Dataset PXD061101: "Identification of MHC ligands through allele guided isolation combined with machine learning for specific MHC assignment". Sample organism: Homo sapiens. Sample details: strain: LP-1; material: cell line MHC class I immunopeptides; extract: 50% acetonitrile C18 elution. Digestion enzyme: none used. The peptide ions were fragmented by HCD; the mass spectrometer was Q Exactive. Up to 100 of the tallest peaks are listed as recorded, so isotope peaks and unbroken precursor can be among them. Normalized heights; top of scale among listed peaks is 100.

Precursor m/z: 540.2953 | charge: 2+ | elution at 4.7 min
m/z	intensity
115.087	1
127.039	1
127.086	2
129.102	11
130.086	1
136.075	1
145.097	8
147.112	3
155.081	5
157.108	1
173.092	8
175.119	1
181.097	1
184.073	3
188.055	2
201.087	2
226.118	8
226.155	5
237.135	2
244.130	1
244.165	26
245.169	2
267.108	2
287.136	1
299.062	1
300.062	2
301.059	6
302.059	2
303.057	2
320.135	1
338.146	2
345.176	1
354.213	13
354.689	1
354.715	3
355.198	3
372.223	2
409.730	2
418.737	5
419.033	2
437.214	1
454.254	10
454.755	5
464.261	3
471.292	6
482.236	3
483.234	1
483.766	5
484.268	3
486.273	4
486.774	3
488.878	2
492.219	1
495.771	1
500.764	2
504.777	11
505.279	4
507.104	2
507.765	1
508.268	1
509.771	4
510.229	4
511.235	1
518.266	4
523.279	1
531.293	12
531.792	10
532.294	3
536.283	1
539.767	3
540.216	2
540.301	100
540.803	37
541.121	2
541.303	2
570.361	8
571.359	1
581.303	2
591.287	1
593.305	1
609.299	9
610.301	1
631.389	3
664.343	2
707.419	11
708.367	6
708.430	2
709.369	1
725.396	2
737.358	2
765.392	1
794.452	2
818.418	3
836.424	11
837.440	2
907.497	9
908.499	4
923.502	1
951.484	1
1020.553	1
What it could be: {"ATAEHVVQPK": 0.99}
Elemental formula: C47H78N14O15
Monoisotopic mass: 1078.5771 Da
Precursor mass error: -1.0 ppm
Share of listed intensity explained: 53%
Bonds covered: 9 of 9
Precursor neutral mass: 1078.576 Da
Fragment matches: 129.102: y(1)-H2O | 130.086: y(1)-NH3 | 145.097: a(2) | 147.112: y(1) | 155.081: b(2)-H2O | 173.092: b(2) | 201.087: AE internal | 226.118: b(3)-H2O | 226.155: y(2)-H2O | 237.135: HV internal | 244.130: b(3) | 244.165: y(2) | 245.169: y(2) 13C | 267.108: EH internal | 320.135: AEH-H2O internal | 338.146: AEH internal | 354.213: y(6)^2 | 354.689: b(7)^2 | 354.715: y(6)^2 13C | 355.198: y(3)-NH3 | 372.223: y(3) | 409.730: y(7)-H2O^2 | 418.737: y(7)^2 | 437.214: AEHV internal | 454.254: y(8)^2 | 454.755: y(8)^2 13C | 464.261: HVVQ internal | 471.292: y(4) | 482.236: a(5) | 492.219: b(5)-H2O | 495.771: y(9)-H2O^2 | 504.777: y(9)^2 | 505.279: y(9)^2 13C | 510.229: b(5) | 511.235: b(5) 13C | 531.293: p-H2O^2 | 531.792: p-H2O^2 13C | 532.294: p-H2O^2 13C2 | 570.361: y(5) | 571.359: y(5) 13C | 581.303: a(6) | 591.287: b(6)-H2O | 609.299: b(6) | 610.301: b(6) 13C | 707.419: y(6) | 708.367: b(7) | 709.369: b(7) 13C | 818.418: b(8)-H2O | 836.424: b(8) | 907.497: y(8) | 908.499: y(8) 13C